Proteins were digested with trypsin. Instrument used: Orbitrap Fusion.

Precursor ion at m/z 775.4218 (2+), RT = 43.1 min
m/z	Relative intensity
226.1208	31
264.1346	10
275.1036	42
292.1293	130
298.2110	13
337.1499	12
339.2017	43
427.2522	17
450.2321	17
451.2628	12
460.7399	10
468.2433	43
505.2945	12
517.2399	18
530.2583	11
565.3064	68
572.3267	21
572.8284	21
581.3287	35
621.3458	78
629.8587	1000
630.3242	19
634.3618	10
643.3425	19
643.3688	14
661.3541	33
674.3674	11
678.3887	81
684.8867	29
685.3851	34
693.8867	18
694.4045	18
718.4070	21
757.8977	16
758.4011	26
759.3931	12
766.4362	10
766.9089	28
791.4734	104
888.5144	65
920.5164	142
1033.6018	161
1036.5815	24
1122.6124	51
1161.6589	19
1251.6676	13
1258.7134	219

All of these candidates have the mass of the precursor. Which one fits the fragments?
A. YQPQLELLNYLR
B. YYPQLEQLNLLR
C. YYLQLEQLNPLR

Answer A: YQPQLELLNYLR. b and y ion matches: 14 for A, 1 for B and 1 for C.

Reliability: 99%
Matched peaks:
451.26 → y3
565.31 → y4
678.39 → y5
791.47 → y6
920.52 → y7
1033.60 → y8
1161.66 → y9
581.33 → y9++
1258.71 → y10
629.86 → y10++
693.89 → y11++
292.13 → b2
517.24 → b4
630.32 → b5
661.35 → y5-NH3
572.33 → y9-H2O++
621.35 → y10-NH3++
684.89 → y11-H2O++
275.10 → b2-NH3
264.13 → a2
766.91 → parent-NH3++
339.20 → PQL internal
468.24 → PQLE internal
572.83 → y9-H2O++ iso1
685.39 → y11-H2O++ iso1